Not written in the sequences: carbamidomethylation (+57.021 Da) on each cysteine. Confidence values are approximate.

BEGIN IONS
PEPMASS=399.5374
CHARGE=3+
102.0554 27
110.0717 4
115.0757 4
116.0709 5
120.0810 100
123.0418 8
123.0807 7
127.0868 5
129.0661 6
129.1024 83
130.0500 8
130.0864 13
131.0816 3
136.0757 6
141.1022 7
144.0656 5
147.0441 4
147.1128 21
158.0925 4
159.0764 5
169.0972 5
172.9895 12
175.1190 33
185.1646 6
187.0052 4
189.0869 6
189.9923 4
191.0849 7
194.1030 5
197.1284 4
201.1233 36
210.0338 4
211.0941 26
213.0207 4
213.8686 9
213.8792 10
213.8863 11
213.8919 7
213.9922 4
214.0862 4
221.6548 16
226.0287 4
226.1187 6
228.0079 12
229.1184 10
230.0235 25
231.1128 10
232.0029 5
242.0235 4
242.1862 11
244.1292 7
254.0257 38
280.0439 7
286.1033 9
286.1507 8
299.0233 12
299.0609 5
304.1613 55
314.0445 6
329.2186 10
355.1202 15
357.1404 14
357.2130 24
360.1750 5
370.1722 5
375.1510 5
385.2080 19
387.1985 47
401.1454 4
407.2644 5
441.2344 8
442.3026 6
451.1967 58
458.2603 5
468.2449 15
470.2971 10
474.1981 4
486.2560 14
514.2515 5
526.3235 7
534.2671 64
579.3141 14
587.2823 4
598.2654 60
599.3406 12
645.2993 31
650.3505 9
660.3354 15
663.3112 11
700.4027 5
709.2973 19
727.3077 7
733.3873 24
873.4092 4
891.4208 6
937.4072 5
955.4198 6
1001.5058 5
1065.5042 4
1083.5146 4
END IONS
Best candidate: LKDIEFM(ox)ER [very strong]
Modified residues: oxidation on M7; Calculated monoisotopic mass: 1195.5907 Da; Error: -0.3 ppm; Share of listed intensity explained: 44%; Cleavages seen: 8 of 8; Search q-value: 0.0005; Measured neutral mass: 1195.590 Da; Residues the ladder does not order: none
Peak annotations: {"120.08": "F immonium", "534.27": "y(4)-CH4SO", "598.27": "y(4)", "451.20": "y(3)", "304.16": "y(2)", "387.20": "y(3)-CH4SO", "175.12": "y(1)", "102.06": "E immonium", "357.21": "b(3)", "709.30": "y(5)-H2O", "486.26": "int KDIE", "599.34": "b(5)", "242.19": "b(2)", "663.31": "y(5)-CH4SO", "329.22": "a(3)", "470.30": "b(4)", "286.15": "y(2)-H2O", "727.31": "y(5)", "442.30": "a(4)", "955.42": "y(7)", "891.42": "y(7)-CH4SO", "937.41": "y(7)-H2O", "1083.51": "y(8)", "158.09": "y(1)-NH3", "1065.50": "y(8)-H2O"}

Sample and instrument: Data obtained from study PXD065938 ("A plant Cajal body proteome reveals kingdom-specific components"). The sample was sourced from Nicotiana benthamiana. Sample details: material: leaf; extract: streptavidin-enriched biotinylated proteins; treatment: biotin labelling; method: Q Exactive HF, top7; pooled peak list. The digesting enzyme was trypsin. Fragment m/z values are singly charged equivalents where a charge could be assigned, and as recorded otherwise.